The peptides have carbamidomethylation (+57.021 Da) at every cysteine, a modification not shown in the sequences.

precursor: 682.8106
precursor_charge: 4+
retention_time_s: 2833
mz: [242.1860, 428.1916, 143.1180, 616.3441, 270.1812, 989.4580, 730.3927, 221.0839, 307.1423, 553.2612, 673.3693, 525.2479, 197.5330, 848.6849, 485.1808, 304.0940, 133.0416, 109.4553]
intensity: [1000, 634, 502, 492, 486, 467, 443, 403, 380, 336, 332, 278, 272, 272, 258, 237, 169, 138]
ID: IKDAMICAGASGVSSCMGDSGGPLVCK (60%); else something unlisted (40%)
Precursor neutral mass: 2727.213 Da
Marked peaks: 133.0416 -> imm. C(cam); 242.1860 -> b2; 304.0940 -> int. MGD; 307.1423 -> y2; 616.3441 -> y5; 673.3693 -> y6; 730.3927 -> y7; 989.4580 -> y10

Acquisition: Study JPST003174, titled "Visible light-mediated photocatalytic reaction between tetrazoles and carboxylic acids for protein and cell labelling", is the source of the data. Digestion was done with trypsin. The technique used to fragment the peptides was HCD.